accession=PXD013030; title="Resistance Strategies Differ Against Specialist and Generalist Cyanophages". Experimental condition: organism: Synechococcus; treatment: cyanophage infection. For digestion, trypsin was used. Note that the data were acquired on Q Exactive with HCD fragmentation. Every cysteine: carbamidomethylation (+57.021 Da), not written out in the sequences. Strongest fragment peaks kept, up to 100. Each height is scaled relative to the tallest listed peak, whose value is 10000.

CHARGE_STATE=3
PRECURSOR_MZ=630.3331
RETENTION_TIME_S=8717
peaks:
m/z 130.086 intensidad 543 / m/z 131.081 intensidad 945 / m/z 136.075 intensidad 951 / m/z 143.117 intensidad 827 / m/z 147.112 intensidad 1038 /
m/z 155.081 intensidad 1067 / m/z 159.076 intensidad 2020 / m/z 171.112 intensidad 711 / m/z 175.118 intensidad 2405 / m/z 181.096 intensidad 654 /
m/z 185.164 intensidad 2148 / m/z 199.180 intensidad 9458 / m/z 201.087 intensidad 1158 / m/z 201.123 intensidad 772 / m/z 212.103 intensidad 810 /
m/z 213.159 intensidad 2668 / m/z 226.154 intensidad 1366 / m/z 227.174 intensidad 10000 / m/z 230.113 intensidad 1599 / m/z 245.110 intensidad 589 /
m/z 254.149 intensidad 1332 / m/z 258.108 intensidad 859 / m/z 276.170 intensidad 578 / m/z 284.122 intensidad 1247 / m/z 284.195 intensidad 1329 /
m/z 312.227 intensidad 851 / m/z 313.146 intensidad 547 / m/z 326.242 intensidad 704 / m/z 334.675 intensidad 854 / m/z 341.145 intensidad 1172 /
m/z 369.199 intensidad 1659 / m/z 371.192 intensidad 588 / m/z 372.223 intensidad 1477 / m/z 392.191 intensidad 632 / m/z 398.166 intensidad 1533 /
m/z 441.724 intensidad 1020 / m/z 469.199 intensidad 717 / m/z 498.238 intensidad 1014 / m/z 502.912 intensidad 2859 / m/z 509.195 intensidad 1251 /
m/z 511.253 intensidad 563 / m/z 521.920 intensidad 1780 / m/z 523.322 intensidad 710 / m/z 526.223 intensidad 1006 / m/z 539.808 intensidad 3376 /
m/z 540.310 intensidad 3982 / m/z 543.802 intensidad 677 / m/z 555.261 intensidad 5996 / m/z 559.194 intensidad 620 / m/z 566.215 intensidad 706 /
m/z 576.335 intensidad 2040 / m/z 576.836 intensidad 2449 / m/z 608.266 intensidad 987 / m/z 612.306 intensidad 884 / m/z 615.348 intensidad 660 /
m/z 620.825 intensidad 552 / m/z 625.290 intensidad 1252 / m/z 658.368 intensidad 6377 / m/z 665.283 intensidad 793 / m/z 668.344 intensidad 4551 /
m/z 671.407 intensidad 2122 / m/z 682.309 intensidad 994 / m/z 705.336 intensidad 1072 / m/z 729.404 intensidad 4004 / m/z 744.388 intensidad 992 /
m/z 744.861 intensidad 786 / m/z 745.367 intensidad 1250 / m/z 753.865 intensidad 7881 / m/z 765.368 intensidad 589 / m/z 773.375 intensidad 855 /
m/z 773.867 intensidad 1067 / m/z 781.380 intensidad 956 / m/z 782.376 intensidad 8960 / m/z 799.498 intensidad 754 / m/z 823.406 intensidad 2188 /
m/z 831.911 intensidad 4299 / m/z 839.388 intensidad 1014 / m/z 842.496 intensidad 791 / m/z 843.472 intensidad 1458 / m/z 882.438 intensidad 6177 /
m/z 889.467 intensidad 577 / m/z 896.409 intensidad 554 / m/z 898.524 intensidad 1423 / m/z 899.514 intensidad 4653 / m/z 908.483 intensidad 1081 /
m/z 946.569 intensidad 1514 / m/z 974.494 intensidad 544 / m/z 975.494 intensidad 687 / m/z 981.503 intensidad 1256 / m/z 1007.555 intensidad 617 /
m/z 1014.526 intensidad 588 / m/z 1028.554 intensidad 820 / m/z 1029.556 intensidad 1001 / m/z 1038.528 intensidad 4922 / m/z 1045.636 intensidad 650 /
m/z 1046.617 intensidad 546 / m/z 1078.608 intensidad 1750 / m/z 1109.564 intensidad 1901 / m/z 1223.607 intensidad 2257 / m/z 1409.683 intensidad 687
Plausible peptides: {"ILVGPGENAGVVDLGEGHR": "99%"}
Mods: none
Molecular formula: C81H133N25O27
Calculated mass: 1887.9803 Da
Explained intensity: 57%
Bonds covered: 15 of 18
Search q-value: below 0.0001
Stretches of unproven order: G6-E7, G17-H18
Marked peaks: 175.118 -> y1+, 369.199 -> y3+, 498.238 -> y4+, 555.261 -> y5+, 668.344 -> y6+, 334.675 -> y6++, 392.191 -> y7++, 882.438 -> y8+, 441.724 -> y8++, 981.503 -> y9+, 1038.528 -> y10+, 1109.564 -> y11+, 1223.607 -> y12+, 612.306 -> y12++, 1409.683 -> y14+, 705.336 -> y14++, 753.865 -> y15++, 782.376 -> y16++, 521.920 -> y16+++, 831.911 -> y17++, 227.174 -> b2+, 326.242 -> b3+, 908.483 -> b10+, 1007.555 -> b11+, 765.368 -> y7-H2O+, 511.253 -> y10-NH3++, 744.861 -> y15-H2O++, 773.375 -> y16-H2O++, 773.867 -> y16-NH3++, 199.180 -> a2+, 143.117 -> internal LG-CO, 155.081 -> internal GP, 171.112 -> internal LG, 185.164 -> internal LV-CO, 212.103 -> internal GPG, 213.159 -> internal LV, 254.149 -> internal VGP, 284.122 -> internal PGE, 341.145 -> internal GPGE, 371.192 -> internal GVVD, 398.166 -> internal PGEN, 469.199 -> internal PGENA, 526.223 -> internal PGENAG, 745.367 -> y15-H2O++ M+1
Apparently also in the isolation window: SAAEGLAPALMAR/2 at m/z 629.33, with 159.076 -> b2+, 230.113 -> b3+, 658.368 -> y6+, 729.404 -> y7+, 899.514 -> y9+, 1028.554 -> y10+